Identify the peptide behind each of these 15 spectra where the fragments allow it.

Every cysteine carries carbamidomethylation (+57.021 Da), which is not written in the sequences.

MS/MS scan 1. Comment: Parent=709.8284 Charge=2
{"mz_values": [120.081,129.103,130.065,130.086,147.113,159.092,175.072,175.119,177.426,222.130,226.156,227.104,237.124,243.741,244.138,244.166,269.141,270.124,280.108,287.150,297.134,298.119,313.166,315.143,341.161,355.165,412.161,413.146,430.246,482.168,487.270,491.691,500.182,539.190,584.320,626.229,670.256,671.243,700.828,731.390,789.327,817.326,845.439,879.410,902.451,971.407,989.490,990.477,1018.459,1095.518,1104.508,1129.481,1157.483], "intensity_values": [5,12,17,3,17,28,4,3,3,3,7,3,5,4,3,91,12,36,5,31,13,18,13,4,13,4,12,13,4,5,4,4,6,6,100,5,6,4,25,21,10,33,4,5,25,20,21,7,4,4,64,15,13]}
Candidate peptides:
* QWDSGNFPGWPK: 0.99
Explained peaks: 120.081 imm. F, 129.103 y1-H2O, 130.086 y1-NH3, 147.113 y1, 159.092 imm. W, 226.156 y2-H2O, 244.166 y2, 287.150 a2, 297.134 b2-H2O, 298.119 b2-NH3, 315.143 b2, 341.161 int(PGW), 412.161 b3-H2O, 413.146 b3-NH3, 430.246 y3, 487.270 y4, 500.182 b4-NH3, 584.320 y5, 670.256 b6-H2O, 671.243 b6-NH3, 700.828 precursor-H2O 2+, 731.390 y6, 817.326 b7-H2O, 845.439 y7, 902.451 y8, 971.407 b9-H2O, 989.490 y9, 1104.508 y10, 1157.483 b10-H2O

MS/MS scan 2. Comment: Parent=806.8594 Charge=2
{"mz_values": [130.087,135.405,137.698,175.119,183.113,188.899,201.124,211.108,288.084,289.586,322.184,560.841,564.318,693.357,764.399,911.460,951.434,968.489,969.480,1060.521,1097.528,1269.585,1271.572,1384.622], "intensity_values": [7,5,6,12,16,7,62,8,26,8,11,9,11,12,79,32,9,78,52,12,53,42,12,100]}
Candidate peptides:
* EVDGDEGFAEELFR: 0.99
Explained peaks: 175.119 y1, 201.124 a2, 211.108 b2-H2O, 288.084 int(DGD), 322.184 y2, 564.318 y4, 693.357 y5, 764.399 y6, 911.460 y7, 968.489 y8, 1097.528 y9, 1269.585 y11, 1384.622 y12

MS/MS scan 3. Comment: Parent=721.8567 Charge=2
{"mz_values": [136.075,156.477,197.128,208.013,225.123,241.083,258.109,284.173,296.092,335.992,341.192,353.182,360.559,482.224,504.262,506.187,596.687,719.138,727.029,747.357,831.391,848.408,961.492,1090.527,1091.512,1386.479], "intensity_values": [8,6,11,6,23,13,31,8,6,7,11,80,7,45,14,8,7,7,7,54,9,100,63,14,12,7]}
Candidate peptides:
* [Gln->pyro-Glu]-QLQELTGWYGHK: 0.99
Explained peaks: 136.075 imm. Y, 197.128 a2, 225.123 b2, 258.109 int(QE), 284.173 y2, 341.192 y3, 353.182 b3, 482.224 b4, 504.262 y4, 747.357 y6, 831.391 y7-NH3, 848.408 y7, 961.492 y8, 1090.527 y9

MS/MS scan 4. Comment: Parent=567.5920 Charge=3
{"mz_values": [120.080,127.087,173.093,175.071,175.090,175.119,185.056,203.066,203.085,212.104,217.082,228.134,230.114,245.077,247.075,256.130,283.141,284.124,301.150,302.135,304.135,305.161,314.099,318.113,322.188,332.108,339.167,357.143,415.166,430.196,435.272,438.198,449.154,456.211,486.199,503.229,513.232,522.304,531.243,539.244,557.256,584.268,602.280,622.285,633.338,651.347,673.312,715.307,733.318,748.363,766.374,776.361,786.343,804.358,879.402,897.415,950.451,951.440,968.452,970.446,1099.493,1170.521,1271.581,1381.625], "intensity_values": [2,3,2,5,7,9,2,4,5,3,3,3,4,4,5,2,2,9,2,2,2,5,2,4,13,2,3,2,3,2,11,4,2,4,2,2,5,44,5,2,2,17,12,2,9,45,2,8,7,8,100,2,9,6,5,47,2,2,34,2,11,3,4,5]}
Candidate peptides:
* DSVQTAMAMDESLFR: 0.99
Explained peaks: 120.080 imm. F, 173.093 int(TA), 175.071 a2, 175.090 int(AM-CO), 175.119 y1, 185.056 b2-H2O, 203.066 b2, 203.085 int(AM), 212.104 int(QT-H2O), 217.082 int(ES), 228.134 int(VQ), 230.114 int(QT), 245.077 int(DE), 247.075 int(MD), 283.141 int(QTA-H2O), 284.124 b3-H2O, 301.150 int(QTA), 302.135 b3, 304.135 int(TAM), 305.161 y2-NH3, 314.099 int(DES-H2O), 318.113 int(AMD), 322.188 y2, 332.108 int(DES), 430.196 b4, 435.272 y3, 449.154 int(MAMD), 513.232 b5-H2O, 522.304 y4, 531.243 b5, 584.268 b6-H2O, 602.280 b6, 633.338 y5-H2O, 651.347 y5, 715.307 b7-H2O, 733.318 b7, 748.363 y6-H2O, 766.374 y6, 776.361 a8, 786.343 b8-H2O, 804.358 b8, 879.402 y7-H2O, 897.415 y7, 968.452 y8, 1099.493 y9, 1170.521 y10, 1271.581 y11, 1381.625 y12-H2O

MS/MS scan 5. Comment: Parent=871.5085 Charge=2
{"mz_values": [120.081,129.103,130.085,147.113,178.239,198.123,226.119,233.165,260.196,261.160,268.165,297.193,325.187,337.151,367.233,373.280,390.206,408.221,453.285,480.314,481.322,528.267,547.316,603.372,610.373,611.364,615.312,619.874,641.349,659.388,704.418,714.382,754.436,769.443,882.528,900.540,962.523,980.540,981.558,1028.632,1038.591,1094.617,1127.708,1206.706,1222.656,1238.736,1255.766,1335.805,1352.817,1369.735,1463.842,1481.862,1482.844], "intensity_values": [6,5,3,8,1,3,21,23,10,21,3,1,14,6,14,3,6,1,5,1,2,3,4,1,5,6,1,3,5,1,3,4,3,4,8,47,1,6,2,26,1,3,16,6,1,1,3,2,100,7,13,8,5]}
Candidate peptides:
* FLEPQVKPVTTELLK: 0.99
Explained peaks: 120.081 imm. F, 129.103 y1-H2O, 130.085 y1-NH3, 147.113 y1, 198.123 int(PQ-CO), 226.119 int(PQ), 233.165 a2, 260.196 y2, 261.160 b2, 325.187 int(PQV), 373.280 y3, 390.206 b3, 453.285 int(PQVK), 528.267 int(PVTTE), 603.372 y5, 615.312 b5, 619.874 y11-NH3 2+, 641.349 int(PVTTEL), 704.418 y6, 714.382 b6, 882.528 y8-H2O, 900.540 y8, 1028.632 y9, 1038.591 b9, 1127.708 y10, 1238.736 y11-NH3, 1255.766 y11, 1335.805 y12-NH3, 1352.817 y12, 1369.735 b12, 1463.842 y13-H2O, 1481.862 y13, 1482.844 b13

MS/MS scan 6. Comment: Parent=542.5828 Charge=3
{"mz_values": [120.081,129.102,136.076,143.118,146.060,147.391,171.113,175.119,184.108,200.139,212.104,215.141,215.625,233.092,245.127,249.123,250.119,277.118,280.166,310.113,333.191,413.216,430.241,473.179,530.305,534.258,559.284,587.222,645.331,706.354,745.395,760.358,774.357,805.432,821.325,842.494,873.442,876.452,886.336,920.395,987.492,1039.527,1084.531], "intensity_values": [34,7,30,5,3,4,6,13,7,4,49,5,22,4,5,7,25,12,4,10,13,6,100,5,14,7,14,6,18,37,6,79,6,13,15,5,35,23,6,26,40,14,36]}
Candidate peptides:
* NYGDHYAVFEPGTR: 0.99
Explained peaks: 120.081 imm. F, 136.076 imm. Y, 143.118 int(AV-CO), 171.113 int(AV), 175.119 y1, 215.625 y4 2+, 249.123 int(FE-CO), 250.119 a2, 277.118 int(FE), 310.113 int(GDH), 333.191 y3, 413.216 y4-NH3, 430.241 y4, 473.179 int(YGDH), 559.284 y5, 587.222 b5, 706.354 y6, 805.432 y7, 821.325 b7, 876.452 y8, 920.395 b8, 1039.527 y9

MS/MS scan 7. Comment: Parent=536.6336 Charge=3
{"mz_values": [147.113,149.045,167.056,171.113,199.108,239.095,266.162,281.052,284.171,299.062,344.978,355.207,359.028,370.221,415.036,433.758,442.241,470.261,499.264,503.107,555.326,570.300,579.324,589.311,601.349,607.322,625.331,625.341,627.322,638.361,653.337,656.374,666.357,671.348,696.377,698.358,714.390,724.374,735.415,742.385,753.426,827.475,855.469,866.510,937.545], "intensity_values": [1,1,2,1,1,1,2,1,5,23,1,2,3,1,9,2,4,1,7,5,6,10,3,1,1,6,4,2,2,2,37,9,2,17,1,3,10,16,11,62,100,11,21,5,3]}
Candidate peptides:
* RAAAEATALPTLSAHK: 0.99
Explained peaks: 147.113 y1, 171.113 int(PT-CO), 199.108 int(PT), 266.162 y2-H2O, 284.171 y2, 355.207 y3, 370.221 b4, 433.758 y8 2+, 442.241 y4, 470.261 int(PTLSA), 499.264 b5, 555.326 y5, 570.300 b6, 607.322 int(PTLSAH), 638.361 y6-H2O, 653.337 b7-H2O, 656.374 y6, 671.348 b7, 714.390 a8, 724.374 b8-H2O, 735.415 y7-H2O, 742.385 b8, 753.426 y7, 827.475 a9, 855.469 b9, 866.510 y8, 937.545 y9

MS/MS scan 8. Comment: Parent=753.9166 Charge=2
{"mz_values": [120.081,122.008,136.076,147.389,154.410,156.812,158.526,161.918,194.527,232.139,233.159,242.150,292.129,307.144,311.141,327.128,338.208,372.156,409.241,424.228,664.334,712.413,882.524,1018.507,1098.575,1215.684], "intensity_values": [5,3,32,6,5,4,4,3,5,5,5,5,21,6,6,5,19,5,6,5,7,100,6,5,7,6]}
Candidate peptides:
* [Gln->pyro-Glu]-QLLADTGIPLQQAR: 0.90
Explained peaks: 242.150 int(LQ), 338.208 b3, 409.241 b4, 664.334 b7-H2O, 712.413 y6, 882.524 y8, 1098.575 y10

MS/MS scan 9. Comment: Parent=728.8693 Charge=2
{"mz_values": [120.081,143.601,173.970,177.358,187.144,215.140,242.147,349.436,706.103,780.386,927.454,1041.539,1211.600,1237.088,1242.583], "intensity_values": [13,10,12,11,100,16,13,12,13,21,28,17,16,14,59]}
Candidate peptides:
* TISDIFGGVEGSFK: 0.60
Explained peaks: 120.081 imm. F, 187.144 a2, 215.140 b2, 780.386 y8, 927.454 y9, 1242.583 y12

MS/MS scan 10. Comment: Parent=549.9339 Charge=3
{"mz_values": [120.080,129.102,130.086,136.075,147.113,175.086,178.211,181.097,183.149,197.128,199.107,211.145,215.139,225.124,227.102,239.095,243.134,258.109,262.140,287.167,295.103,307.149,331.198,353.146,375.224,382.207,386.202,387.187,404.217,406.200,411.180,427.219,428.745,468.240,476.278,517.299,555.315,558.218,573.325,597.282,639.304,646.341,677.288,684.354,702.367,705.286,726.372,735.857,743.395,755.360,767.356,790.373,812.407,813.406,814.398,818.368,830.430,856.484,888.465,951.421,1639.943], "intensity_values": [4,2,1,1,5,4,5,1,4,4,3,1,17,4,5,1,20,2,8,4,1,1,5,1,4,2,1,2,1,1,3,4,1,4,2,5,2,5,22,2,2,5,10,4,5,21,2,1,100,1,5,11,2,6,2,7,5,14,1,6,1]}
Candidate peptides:
* CLHM[Oxidation]FLQEPTIDK: 0.99
Explained peaks: 120.080 imm. F, 129.102 y1-H2O, 130.086 y1-NH3, 147.113 y1, 262.140 y2, 287.167 y5 2+, 353.146 b5 2+, 375.224 y3, 411.180 b3, 427.219 int(PTID), 476.278 y4, 555.315 y5-H2O, 558.218 b4, 573.325 y5, 677.288 a5, 684.354 y6-H2O, 702.367 y6, 705.286 b5, 790.373 a6, 812.407 y7-H2O, 813.406 y7-NH3, 818.368 b6, 830.430 y7

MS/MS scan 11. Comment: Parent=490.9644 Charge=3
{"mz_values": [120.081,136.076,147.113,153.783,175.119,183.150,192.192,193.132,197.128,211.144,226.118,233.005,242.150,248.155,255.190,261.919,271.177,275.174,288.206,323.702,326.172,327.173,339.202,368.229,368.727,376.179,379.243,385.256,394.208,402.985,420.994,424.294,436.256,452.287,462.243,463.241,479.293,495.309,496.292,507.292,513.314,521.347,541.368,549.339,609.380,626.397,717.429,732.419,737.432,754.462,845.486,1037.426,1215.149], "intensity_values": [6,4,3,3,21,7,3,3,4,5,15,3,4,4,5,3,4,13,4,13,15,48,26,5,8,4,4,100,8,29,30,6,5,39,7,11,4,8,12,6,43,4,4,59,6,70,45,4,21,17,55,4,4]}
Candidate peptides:
* LPQLPPAQLQPLR: 0.95
Explained peaks: 175.119 y1, 183.150 a2, 193.132 y3 2+, 211.144 b2, 226.118 int(PQ), 242.150 int(QL), 271.177 y2-NH3, 288.206 y2, 339.202 b3, 368.229 y3-NH3, 385.256 y3, 394.208 int(PPAQ), 424.294 a4, 436.256 int(PQLP), 452.287 b4, 496.292 y4-NH3, 507.292 int(PPAQL), 513.314 y4, 521.347 a5, 549.339 b5, 626.397 y5, 717.429 b7, 737.432 y6-NH3, 754.462 y6, 845.486 b8

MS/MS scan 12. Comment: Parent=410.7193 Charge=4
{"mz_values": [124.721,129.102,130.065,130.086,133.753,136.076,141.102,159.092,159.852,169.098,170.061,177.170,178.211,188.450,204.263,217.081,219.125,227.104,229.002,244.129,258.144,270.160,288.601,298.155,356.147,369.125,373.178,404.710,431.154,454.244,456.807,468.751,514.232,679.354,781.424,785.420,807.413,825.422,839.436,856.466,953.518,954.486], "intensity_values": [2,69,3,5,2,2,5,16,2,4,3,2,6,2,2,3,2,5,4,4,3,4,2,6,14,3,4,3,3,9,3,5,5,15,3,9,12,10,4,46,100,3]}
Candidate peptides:
* KDEWKPAERPQQK: 0.90
Explained peaks: 129.102 y1-H2O, 130.086 y1-NH3, 141.102 int(PA-CO), 159.092 imm. W, 169.098 int(PA), 227.104 b2-NH3, 244.129 b2, 258.144 y2-NH3, 356.147 b3-NH3, 431.154 int(DEW), 454.244 int(PAER), 468.751 y8-NH3 2+, 679.354 int(PAERPQ), 839.436 y7-NH3, 856.466 y7, 953.518 y8

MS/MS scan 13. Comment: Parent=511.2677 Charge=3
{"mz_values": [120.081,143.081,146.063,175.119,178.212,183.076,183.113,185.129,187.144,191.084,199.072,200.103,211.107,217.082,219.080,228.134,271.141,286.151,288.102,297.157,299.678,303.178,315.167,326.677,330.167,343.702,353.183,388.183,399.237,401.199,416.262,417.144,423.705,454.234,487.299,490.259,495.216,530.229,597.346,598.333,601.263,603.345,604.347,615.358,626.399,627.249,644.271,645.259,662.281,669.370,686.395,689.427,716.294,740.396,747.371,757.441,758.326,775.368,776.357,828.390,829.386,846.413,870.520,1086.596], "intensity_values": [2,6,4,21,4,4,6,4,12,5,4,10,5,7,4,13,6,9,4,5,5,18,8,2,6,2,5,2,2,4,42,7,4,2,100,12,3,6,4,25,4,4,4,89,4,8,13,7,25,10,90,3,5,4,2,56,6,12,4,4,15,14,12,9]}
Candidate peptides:
* LNSMSELAAQALQR: 0.99
Explained peaks: 143.081 int(AA), 175.119 y1, 185.129 int(LA), 191.084 int(SM-CO), 199.072 int(SE-H2O), 200.103 int(AQ), 211.107 b2-NH3, 217.082 int(SE), 219.080 int(SM), 228.134 b2, 271.141 int(AAQ), 286.151 y2-NH3, 297.157 b3-H2O, 303.178 y2, 315.167 b3, 330.167 int(SEL), 343.702 y6 2+, 399.237 y3-NH3, 416.262 y3, 487.299 y4, 598.333 y5-NH3, 615.358 y5, 644.271 b6-H2O, 645.259 b6-NH3, 662.281 b6, 669.370 y6-NH3, 686.395 y6, 747.371 a7, 775.368 b7, 828.390 b8-H2O, 870.520 y8, 1086.596 y10

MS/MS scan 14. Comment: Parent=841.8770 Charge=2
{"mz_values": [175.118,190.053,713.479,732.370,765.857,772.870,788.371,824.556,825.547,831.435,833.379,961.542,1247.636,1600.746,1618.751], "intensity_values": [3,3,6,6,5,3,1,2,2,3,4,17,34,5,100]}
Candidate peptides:
* [Acetyl]-M[Oxidation]MDGNDLVTETSRR: 0.75
* [Acetyl]-MM[Oxidation]DGNDLVTETSRR: 0.10
Explained peaks, assuming the first: 175.118 y1, 190.053 b1, 732.370 y6-NH3, 831.435 y7-NH3, 833.379 precursor-NH3 2+, 961.542 y8, 1247.636 y11

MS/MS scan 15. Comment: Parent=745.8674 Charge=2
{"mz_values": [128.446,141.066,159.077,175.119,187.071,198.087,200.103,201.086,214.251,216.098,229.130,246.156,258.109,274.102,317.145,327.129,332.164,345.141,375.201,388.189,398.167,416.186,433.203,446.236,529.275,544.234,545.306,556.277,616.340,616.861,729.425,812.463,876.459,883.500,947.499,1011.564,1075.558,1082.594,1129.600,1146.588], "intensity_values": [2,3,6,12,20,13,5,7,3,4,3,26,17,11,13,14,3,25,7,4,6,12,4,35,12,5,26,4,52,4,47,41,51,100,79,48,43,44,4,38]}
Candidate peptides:
* ASGEAQAM[Oxidation]LAVAEAR: 0.99
Explained peaks: 141.066 b2-H2O, 159.077 b2, 175.119 y1, 187.071 int(GE), 198.087 b3-H2O, 200.103 int(AQ), 201.086 int(EA), 216.098 b3, 229.130 y2-NH3, 246.156 y2, 258.109 int(GEA), 274.102 int(SGE), 317.145 a4, 327.129 b4-H2O, 332.164 int(AM[Oxidation]L), 345.141 b4, 375.201 y3, 398.167 b5-H2O, 446.236 y4, 529.275 y10-H2O 2+, 544.234 b6, 545.306 y5, 616.340 y6, 729.425 y7, 812.463 y8-CH4SO, 876.459 y8, 883.500 y9-CH4SO, 947.499 y9, 1011.564 y10-CH4SO, 1075.558 y10, 1082.594 y11-CH4SO, 1146.588 y11

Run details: Species in the dataset: Spodoptera frugiperda and Trichoplusia ni. Enzymatic digestion was performed using trypsin. Fragments with a clear isotope pattern were recalculated as singly charged ions.